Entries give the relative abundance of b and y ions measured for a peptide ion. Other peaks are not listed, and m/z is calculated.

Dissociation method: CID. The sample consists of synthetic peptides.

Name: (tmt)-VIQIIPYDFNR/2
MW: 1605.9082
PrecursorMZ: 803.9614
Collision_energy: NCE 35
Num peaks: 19
329.239 35 b1+
436.230 76 y3+
442.323 31 b2+
551.257 5 y4+
570.381 63 b3+
639.846 3 y10++
683.465 100 b4+
714.321 4 y5+
796.549 37 b5+
811.373 47 y6+
893.602 4 b6+
924.457 48 y7+
1037.542 29 y8+
1056.666 4 b7+
1165.600 25 y9+
1171.692 52 b8+
1278.684 52 y10+
1318.761 2 b9+
1432.804 4 b10+

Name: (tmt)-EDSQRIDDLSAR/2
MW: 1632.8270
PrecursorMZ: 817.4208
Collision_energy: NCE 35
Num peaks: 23
333.188 2 y3+
359.213 5 b1+
446.272 100 y4+
473.259 2 y8++
474.240 26 b2+
537.289 7 y9++
561.299 64 y5+
580.805 31 y10++
594.788 7 b8++
638.318 23 y11++
651.330 1 b9++
676.326 4 y6+
689.330 3 b4+
730.365 11 b11++
789.410 9 y7+
845.431 3 b5+
958.516 2 b6+
1073.570 59 y9+
1160.602 17 y10+
1188.569 94 b8+
1275.629 3 y11+
1301.653 1 b9+
1459.723 7 b11+

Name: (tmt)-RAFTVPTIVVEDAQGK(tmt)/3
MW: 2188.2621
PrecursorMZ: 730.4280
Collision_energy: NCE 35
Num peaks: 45
229.158 2 b2++
316.700 1 y4++
353.216 1 b4++
376.276 25 y1+
386.271 1 b1+
402.750 5 b5++
433.297 64 y2+
451.276 2 b6++
457.308 3 b2+
488.269 5 y7++
501.800 3 b7++
537.803 2 y8++
558.342 23 b8++
561.356 50 y3+
594.345 7 y9++
604.377 2 b3+
607.877 92 b9++
632.393 35 y4+
644.869 4 y10++
657.411 68 b10++
693.396 21 y11++
705.424 6 b4+
721.932 35 b11++
742.930 1 y12++
747.420 34 y5+
779.446 100 b12++
793.454 4 y13++
804.493 14 b5+
814.964 88 b13++
866.988 1 y14++
876.462 35 y6+
878.993 59 b14++
901.546 1 b6+
902.506 2 y15++
907.504 31 b15++
975.531 21 y7+
1002.593 4 b7+
1074.599 5 y8+
1115.677 9 b8+
1187.683 2 y9+
1214.746 5 b9+
1313.814 5 b10+
1385.784 3 y11+
1442.857 1 b11+
1628.921 1 b13+

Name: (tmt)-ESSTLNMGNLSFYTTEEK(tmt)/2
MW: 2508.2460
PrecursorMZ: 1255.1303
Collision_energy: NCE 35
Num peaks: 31
359.213 7 b1+
376.276 19 y1+
446.245 12 b2+
505.318 39 y2+
533.277 17 b3+
634.361 59 y3+
673.856 1 y9++
730.877 4 y10++
735.409 32 y4+
747.409 42 b5+
836.456 55 y5+
861.452 92 b6+
992.492 58 b7+
999.520 70 y6+
1032.511 2 y16++
1049.513 25 b8+
1146.588 68 y7+
1163.556 70 b9+
1233.620 100 y8+
1276.641 46 b10+
1346.704 52 y9+
1363.672 32 b11+
1460.747 21 y10+
1510.741 19 b12+
1517.769 80 y11+
1648.809 39 y12+
1673.804 25 b13+
1762.852 45 y13+
1774.852 11 b14+
1875.900 17 b15+
1976.984 10 y15+

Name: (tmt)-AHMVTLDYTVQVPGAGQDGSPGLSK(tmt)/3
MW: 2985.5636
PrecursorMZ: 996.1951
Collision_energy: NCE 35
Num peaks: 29
376.276 4 y1+
463.308 5 y2+
623.335 33 y11++
813.936 7 y15++
817.498 4 y6+
842.950 3 b13++
874.520 13 y7+
882.507 4 b6+
906.979 8 b15++
913.994 1 y17++
935.490 3 b16++
997.534 3 b7+
1057.033 7 b18++
1117.605 3 y9+
1129.060 16 b20++
1160.597 5 b8+
1174.627 14 y10+
1245.664 3 y11+
1261.645 4 b9+
1262.639 5 b23++
1302.685 4 y12+
1306.155 3 b24++
1343.689 3 y24++
1360.713 7 b10+
1399.738 100 y13+
1488.772 8 b11+
1498.806 7 y14+
1587.840 37 b12+
1626.865 4 y15+

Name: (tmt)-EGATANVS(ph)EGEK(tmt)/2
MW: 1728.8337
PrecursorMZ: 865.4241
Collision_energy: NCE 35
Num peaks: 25
359.213 38 b1+
376.276 58 y1+
416.234 9 b2+
479.228 2 y6++
487.271 26 b3+
505.318 14 y2+
536.250 2 y7++
562.340 60 y3+
588.319 24 b4+
622.292 6 y9++
659.356 41 b5+
686.321 2 y11++
691.382 98 y4+
773.399 100 b6+
858.381 3 y5+
872.468 24 b7+
957.449 9 y6+
1071.492 38 y7+
1142.529 11 y8+
1168.508 13 b9+
1225.530 7 b10+
1243.577 9 y9+
1314.614 1 y10+
1354.573 24 b11+
1371.635 9 y11+

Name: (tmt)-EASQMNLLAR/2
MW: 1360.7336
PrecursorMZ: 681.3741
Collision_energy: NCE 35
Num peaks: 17
246.156 12 y2+
359.240 69 y3+
423.237 2 y7++
430.250 29 b2+
472.324 6 y4+
502.271 63 y9++
517.282 17 b3+
586.367 11 y5+
645.341 54 b4+
717.408 11 y6+
776.381 26 b5+
845.466 15 y7+
890.424 45 b6+
932.498 40 y8+
1003.535 100 y9+
1116.592 36 b8+
1187.629 42 b9+